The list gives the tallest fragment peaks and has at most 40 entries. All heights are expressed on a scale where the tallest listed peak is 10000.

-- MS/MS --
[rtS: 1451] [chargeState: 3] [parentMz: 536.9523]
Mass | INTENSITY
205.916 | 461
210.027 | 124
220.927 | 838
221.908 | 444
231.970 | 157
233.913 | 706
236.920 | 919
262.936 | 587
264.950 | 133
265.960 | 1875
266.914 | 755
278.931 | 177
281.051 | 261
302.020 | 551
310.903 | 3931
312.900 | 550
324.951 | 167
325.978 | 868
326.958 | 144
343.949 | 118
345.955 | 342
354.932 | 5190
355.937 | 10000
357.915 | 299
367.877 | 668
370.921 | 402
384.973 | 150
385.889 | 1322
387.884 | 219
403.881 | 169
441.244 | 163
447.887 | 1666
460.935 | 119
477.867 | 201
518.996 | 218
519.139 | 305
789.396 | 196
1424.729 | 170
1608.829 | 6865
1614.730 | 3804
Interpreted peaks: 1424.729 is y(12)
Call: LAALKEQHGDDRQK
Assignment confidence: tentative
Neutral mass: 1607.835 Da

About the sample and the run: The sample comes from Pseudomonas fluorescens. Recorded for this sample: material: cells; medium: BHI broth; time: 24 h growth; extract: whole-cell lysate, tryptic digest. Protease for the digest: trypsin. Spectra from TripleTOF 6600.